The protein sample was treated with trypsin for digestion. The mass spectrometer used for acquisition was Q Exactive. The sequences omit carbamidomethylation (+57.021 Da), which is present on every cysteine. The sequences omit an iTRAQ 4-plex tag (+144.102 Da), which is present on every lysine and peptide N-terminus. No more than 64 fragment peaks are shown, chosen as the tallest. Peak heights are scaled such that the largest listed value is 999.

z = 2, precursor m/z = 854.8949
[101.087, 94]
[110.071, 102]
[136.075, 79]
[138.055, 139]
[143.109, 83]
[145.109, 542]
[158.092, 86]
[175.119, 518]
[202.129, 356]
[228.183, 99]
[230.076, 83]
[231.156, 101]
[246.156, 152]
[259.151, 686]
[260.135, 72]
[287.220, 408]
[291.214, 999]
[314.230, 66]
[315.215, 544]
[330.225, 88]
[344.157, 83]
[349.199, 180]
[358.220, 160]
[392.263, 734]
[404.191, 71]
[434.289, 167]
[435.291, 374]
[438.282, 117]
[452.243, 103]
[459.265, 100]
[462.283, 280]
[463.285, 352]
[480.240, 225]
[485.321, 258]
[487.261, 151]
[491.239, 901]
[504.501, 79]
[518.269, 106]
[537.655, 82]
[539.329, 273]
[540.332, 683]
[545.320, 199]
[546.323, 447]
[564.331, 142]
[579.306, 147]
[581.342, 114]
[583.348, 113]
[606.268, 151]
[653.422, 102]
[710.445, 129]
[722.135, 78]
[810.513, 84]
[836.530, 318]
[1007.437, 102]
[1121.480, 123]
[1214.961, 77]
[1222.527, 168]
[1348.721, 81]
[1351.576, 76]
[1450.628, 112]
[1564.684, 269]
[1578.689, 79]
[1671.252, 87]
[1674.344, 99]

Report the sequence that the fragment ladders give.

The precursor appears at m/z 854.8949 with charge 2+; its neutral mass is 1707.775 Da.

y series from the C-terminal end, starting value H2O + H+ (19.018):
y1 175.119: +156.101 = R
y2 246.156: +71.037 = A
y4 491.239: +245.083 = a gap consistent with M + N
y5 606.268: +115.029 = D
y? 1007.437: +401.169 = a gap, not read here
y? 1121.480: +114.043 = N
y? 1222.527: +101.047 = T
y? 1351.576: +129.049 = E
y? 1450.628: +99.052 = V
Interval from the last y ion to the full peptide (MH+): 258.15 = N with the terminal +144.10

Starting from a proton (1.007), the b series reads from the N-terminus:
b1 259.151: +258.144 = N with the terminal +144.10
b2 358.220: +99.069 = V
b3 487.261: +129.041 = E

What the steps support is NVETN<401.169>D<245.083>AR; they leave the rest open.

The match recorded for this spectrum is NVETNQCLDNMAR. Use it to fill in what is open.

QC(cam)L weighs 401.173, for the gap of 401.169.
NM weighs 245.083, for the gap of 245.083.
Calculated mass 1707.779 Da; observed 1707.775 Da.

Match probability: 0.99
Peak labels: 175.119: y(1), 246.156: y(2), 491.239: y(4), 606.268: y(5), 1007.437: y(8), 1121.480: y(9), 1222.527: y(10), 1351.576: y(11), 1450.628: y(12), 259.151: b(1), 358.220: b(2), 487.261: b(3), 158.092: y(1)-NH3, 231.156: a(1), 330.225: a(2), 459.265: a(3), 344.157: int TNQ, 145.109: whole tag